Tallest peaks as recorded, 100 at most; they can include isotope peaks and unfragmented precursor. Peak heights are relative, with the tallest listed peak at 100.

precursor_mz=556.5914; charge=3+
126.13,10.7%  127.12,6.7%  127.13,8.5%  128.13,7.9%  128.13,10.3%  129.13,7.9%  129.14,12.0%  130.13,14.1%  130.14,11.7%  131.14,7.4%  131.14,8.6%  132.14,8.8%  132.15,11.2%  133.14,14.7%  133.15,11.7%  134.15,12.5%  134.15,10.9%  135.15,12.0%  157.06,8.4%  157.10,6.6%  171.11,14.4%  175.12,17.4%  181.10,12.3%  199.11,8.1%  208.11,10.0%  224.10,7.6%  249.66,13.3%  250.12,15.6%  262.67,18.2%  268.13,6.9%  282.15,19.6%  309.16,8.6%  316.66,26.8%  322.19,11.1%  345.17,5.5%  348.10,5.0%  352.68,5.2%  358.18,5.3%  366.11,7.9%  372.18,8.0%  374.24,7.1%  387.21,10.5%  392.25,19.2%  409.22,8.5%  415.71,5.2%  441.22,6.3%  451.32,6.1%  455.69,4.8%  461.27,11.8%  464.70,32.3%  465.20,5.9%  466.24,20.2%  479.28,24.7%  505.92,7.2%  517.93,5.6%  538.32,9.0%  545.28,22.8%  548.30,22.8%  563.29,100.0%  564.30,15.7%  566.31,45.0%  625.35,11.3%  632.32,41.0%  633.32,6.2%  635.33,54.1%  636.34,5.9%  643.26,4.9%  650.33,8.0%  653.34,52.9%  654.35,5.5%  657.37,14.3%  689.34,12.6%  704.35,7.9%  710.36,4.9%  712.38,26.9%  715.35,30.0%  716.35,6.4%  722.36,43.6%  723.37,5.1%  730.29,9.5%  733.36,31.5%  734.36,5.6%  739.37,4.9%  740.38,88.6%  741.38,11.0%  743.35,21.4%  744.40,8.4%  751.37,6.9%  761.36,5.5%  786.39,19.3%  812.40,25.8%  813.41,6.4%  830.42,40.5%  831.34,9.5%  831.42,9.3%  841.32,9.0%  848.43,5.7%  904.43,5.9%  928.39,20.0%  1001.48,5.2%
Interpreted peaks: 175.12: y1, 322.19: y2, 409.22: y3, 466.24: y4, 563.29: y5, 282.15: y5^2, 730.29: y6, 831.34: y7, 928.39: y8, 464.70: y8^2, 392.25: b1, 479.28: b2, 566.31: b3, 653.34: b4, 740.38: b5, 545.28: y5-H2O, 632.32: y6-H3PO4, 316.66: y6-H3PO4^2, 733.36: y7-H3PO4, 830.42: y8-H3PO4, 415.71: y8-H3PO4^2, 455.69: y8-H2O^2, 461.27: b2-H2O, 548.30: b3-H2O, 635.33: b4-H2O, 722.36: b5-H2O, 538.32: a3, 625.35: a4, 712.38: a5, 171.11: internal-PT-CO, 181.10: internal-PT-H2O, 199.11: internal-PT, 348.10: internal-PTS[Phospho]-H2O, 366.11: internal-PTS[Phospho], 126.13: reporter, 127.12: reporter, 127.13: reporter, 128.13: reporter, 128.13: reporter, 129.13: reporter, 129.14: reporter, 130.13: reporter, 130.14: reporter, 131.14: reporter, 131.14: reporter, 132.14: reporter, 132.15: reporter, 133.14: reporter, 133.15: reporter, 134.15: reporter, 134.15: reporter, 135.15: reporter, 465.20: y8^2 iso1, 564.30: y5 iso1, 633.32: y6-H3PO4 iso1, 636.34: b4-H2O iso1, 654.35: b4 iso1, 723.37: b5-H2O iso1, 734.36: y7-H3PO4 iso1, 741.38: b5 iso1, 831.42: y8-H3PO4 iso1
Shortlist:
1. [TMTpro]-SSSSSPTS[Phospho]PGSFR | very strong, 98%
Modified residues: a TMTpro tag on the N-terminus and phosphorylation on S8
Theoretical neutral mass: 1666.7524 Da
Intensity explained: 75%
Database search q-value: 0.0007
Measured neutral mass: 1666.752 Da
Stretches of unproven order: none

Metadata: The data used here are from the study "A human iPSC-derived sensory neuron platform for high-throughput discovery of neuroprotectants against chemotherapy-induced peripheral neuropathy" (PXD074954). The sample was obtained from Homo sapiens. Conditions of this sample: run type: fraction series; extract: Fe-NTA phosphopeptide enrichment; fraction: 11. Protease for the digest: trypsin. The spectra come from Orbitrap Ascend, and fragmentation was by HCD.